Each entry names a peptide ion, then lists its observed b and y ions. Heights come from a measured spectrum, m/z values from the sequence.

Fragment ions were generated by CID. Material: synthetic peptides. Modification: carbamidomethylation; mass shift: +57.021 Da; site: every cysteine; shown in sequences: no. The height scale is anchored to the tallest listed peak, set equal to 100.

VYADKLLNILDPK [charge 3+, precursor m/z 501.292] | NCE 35
244.166|51% [y(2)], 263.139|1% [b(2)], 293.184|4% [y(5)^2], 334.176|1% [b(3)], 345.695|6% [b(6)^2], 350.205|20% [y(6)^2], 359.193|54% [y(3)], 402.237|43% [b(7)^2]
406.747|7% [y(7)^2], 449.203|2% [b(4)], 459.258|20% [b(8)^2], 463.289|10% [y(8)^2], 472.277|100% [y(4)], 515.800|54% [b(9)^2], 527.337|2% [y(9)^2], 572.342|44% [b(10)^2]
577.298|12% [b(5)], 584.850|1% [y(10)^2], 585.361|25% [y(5)], 629.856|73% [b(11)^2], 678.382|3% [b(12)^2], 690.382|55% [b(6)], 699.404|52% [y(6)], 701.901|4% [y(12)^2]
803.466|20% [b(7)], 812.488|3% [y(7)], 917.509|23% [b(8)], 1030.593|5% [b(9)]

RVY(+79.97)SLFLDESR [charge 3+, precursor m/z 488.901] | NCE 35
175.119|5% [y(1)], 262.151|11% [y(2)], 310.156|31% [y(5)^2], 350.165|4% [b(5)^2], 383.690|35% [y(6)^2], 391.194|14% [y(3)], 423.699|52% [b(6)^2], 440.232|4% [y(7)^2]
480.241|100% [b(7)^2], 506.221|63% [y(4)], 537.755|8% [b(8)^2], 586.238|4% [b(4)], 602.276|9% [b(9)^2], 605.263|1% [y(9)^2], 619.305|40% [y(5)], 645.792|4% [b(10)^2]
654.797|4% [y(10)^2], 699.323|40% [b(5)], 766.373|7% [y(6)], 846.391|35% [b(6)], 959.475|1% [b(7)]

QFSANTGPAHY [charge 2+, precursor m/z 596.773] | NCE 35
276.134|20% [b(2)], 319.140|10% [y(2)], 459.209|10% [y(9)^2], 487.230|50% [y(4)], 506.236|40% [b(10)^2], 532.743|20% [y(10)^2], 544.251|100% [y(5)], 645.299|60% [y(6)]
759.342|50% [y(7)], 830.379|20% [y(8)], 917.411|60% [y(9)]

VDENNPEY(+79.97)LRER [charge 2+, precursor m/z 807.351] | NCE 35
304.162|4% [y(2)], 458.188|2% [b(4)], 460.263|8% [y(3)], 473.213|3% [y(6)^2], 521.740|24% [y(7)^2], 572.231|9% [b(5)], 573.347|17% [y(4)], 578.761|15% [y(8)^2]
635.782|23% [y(9)^2], 669.284|1% [b(6)], 700.304|42% [y(10)^2], 720.296|1% [b(11)^2], 757.817|100% [y(11)^2], 798.326|42% [b(7)], 816.376|15% [y(5)], 945.419|9% [y(6)]
1041.356|4% [b(8)], 1042.472|76% [y(7)], 1154.440|3% [b(9)], 1156.515|7% [y(8)], 1270.558|1% [y(9)], 1310.541|2% [b(10)], 1439.584|9% [b(11)]

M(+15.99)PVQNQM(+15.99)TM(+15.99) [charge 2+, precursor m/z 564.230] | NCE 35
166.053|21% [y(1)], 245.095|14% [b(2)], 267.101|28% [y(2)], 344.164|28% [b(3)], 414.136|16% [y(3)], 472.222|32% [b(4)], 542.195|100% [y(4)], 586.265|18% [b(5)]
656.238|7% [y(5)], 714.324|25% [b(6)], 784.296|37% [y(6)], 861.359|51% [b(7)], 883.365|5% [y(7)], 962.407|93% [b(8)]